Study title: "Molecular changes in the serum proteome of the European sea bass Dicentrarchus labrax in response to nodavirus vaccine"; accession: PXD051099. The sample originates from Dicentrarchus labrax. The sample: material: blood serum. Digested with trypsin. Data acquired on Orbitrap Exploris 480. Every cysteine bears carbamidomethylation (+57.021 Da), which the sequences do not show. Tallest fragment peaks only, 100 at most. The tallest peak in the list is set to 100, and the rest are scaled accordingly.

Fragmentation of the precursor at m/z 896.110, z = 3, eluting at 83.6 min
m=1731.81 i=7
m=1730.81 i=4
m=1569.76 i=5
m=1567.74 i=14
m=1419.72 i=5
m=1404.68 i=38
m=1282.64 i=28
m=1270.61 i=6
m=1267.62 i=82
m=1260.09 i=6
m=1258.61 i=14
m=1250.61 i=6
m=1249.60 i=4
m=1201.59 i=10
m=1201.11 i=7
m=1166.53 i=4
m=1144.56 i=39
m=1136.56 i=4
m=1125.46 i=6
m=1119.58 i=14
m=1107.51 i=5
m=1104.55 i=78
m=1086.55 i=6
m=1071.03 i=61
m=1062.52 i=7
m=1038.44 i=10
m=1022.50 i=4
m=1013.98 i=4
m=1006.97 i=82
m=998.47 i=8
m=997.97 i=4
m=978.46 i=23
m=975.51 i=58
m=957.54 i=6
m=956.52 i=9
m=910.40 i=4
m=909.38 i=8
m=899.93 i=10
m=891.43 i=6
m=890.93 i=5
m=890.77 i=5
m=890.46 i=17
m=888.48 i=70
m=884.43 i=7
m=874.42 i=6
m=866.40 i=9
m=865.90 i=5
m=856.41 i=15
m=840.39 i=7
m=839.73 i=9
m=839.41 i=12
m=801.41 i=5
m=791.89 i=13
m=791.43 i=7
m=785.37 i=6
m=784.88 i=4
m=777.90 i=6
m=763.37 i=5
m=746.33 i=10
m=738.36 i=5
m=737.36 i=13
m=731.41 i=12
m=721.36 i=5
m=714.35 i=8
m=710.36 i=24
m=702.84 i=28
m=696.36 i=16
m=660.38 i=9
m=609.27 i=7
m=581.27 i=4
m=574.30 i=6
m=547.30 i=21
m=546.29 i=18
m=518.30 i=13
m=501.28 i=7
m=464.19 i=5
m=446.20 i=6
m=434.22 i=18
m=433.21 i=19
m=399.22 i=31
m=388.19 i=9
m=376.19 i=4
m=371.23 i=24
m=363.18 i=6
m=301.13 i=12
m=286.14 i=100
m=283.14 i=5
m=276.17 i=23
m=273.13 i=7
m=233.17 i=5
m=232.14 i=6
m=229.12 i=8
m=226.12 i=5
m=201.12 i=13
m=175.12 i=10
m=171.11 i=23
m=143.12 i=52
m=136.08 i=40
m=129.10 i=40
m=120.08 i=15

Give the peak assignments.
m/z 175.12: y(1)
m/z 232.14: y(2)
m/z 363.18: y(3)
m/z 434.22: y(4)
m/z 547.30: y(5)
m/z 660.38: y(6)
m/z 791.43: y(7)
m/z 888.48: y(8)
m/z 975.51: y(9)
m/z 1104.55: y(10)
m/z 1267.62: y(11)
m/z 1404.68: y(12)
m/z 702.84: y(12)++
m/z 1567.74: y(13)
m/z 1730.81: y(14)
m/z 865.90: y(14)++
m/z 978.46: y(16)++
m/z 1006.97: y(17)++
m/z 1071.03: y(18)++
m/z 1144.56: y(19)++
m/z 1201.11: y(20)++
m/z 1258.61: y(21)++
m/z 839.41: y(21)+++
m/z 171.11: b(2)
m/z 286.14: b(3)
m/z 399.22: b(4)
m/z 546.29: b(5)
m/z 731.41: b(7)
m/z 956.52: b(9)
m/z 1119.58: b(10)
m/z 1282.64: b(11)
m/z 1419.72: b(12)
m/z 710.36: b(12)++
m/z 791.89: b(13)++
m/z 856.41: b(14)++
m/z 899.93: b(15)++
m/z 1013.98: b(17)++
m/z 1086.55: y(10)-H2O
m/z 1249.60: y(11)-H2O
m/z 997.97: y(17)-H2O++
m/z 998.47: y(17)-NH3++
m/z 1062.52: y(18)-NH3++
m/z 143.12: a(2)
m/z 371.23: a(4)
m/z 518.30: a(5)
m/z 201.12: internal-ID-CO
m/z 226.12: internal-PQ
m/z 229.12: internal-ID
m/z 276.17: internal-FK
m/z 283.14: internal-GPQ
m/z 301.13: internal-YH
m/z 376.19: internal-DLF
m/z 446.20: internal-GPQY
m/z 464.19: internal-YYH
m/z 120.08: immonium F
m/z 136.08: immonium Y
m/z 866.40: y(14)++ 13C
m/z 1250.61: y(11)-H2O 13C
m/z 1731.81: y(14) 13C

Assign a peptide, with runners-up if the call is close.
1) GIDLFKGPQYYHYESPMILAMGR (firm, 99%)